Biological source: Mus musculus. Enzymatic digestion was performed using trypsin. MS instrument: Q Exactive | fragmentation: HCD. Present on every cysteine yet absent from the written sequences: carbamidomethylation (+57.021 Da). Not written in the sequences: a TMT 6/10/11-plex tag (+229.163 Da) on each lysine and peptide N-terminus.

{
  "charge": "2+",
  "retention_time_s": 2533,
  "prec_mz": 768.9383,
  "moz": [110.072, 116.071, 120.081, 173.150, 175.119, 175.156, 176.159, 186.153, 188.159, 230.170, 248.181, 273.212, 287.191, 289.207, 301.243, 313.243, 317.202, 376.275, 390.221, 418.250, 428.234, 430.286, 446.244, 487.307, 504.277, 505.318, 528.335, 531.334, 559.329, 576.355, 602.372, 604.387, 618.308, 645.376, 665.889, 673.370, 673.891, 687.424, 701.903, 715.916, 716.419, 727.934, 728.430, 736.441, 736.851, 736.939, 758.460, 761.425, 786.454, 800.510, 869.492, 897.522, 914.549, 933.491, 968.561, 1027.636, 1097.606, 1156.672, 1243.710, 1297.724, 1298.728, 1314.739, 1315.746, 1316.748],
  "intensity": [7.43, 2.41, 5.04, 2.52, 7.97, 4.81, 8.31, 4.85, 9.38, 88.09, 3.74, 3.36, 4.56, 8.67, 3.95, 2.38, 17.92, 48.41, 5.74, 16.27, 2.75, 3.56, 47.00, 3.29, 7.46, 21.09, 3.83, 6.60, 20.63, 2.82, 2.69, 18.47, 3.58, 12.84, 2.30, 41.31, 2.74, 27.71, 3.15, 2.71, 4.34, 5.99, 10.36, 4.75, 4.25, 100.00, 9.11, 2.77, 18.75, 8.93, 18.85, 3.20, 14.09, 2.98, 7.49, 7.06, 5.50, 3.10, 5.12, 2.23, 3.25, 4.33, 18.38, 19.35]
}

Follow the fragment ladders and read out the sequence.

Neutral mass 1535.862 Da (precursor m/z 768.9383, 2+).

Here is the y series, read from the C-terminus and starting from water plus a proton (19.018):
y1 376.275: +357.257 = K(+229.16)
y2 505.318: +129.043 = E
y3 604.387: +99.069 = V
Step from the final y ion to the whole peptide (MH+): 932.48 = residues not identified by this step

The b ladder begins at 1.007 (a proton) and is read from the N-terminus:
b1 317.202: +316.195 = S with the terminal +229.16
b2 446.244: +129.042 = E
b3 559.329: +113.085 = L/I
b4 673.370: +114.041 = N
b5 786.454: +113.084 = L/I
b6 933.491: +147.037 = M(+15.99)
(MH+ - H2O) less the final b ion: 585.37 = residues not identified by this step

The peptide comes out as SELNLM[Oxidation]VEK, calculated mass 1535.863 Da. The masses do not tell L from I, so that choice is not read from the ladders.

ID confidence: 0.99
Peak annotations: 376.275 (y1), 505.318 (y2), 604.387 (y3), 317.202 (b1), 446.244 (b2), 559.329 (b3), 673.370 (b4), 786.454 (b5), 933.491 (b6), 487.307 (y2-18), 687.424 (y4-64), 800.510 (y5-64), 914.549 (y6-64), 1027.636 (y7-64), 1156.672 (y8-64), 428.234 (b2-18), 869.492 (b6-64), 968.561 (b7-64), 1097.606 (b8-64), 289.207 (a1), 418.250 (a2), 531.334 (a3), 645.376 (a4), 758.460 (a5), 736.939 (prec-64^2), 230.170 (intact tag)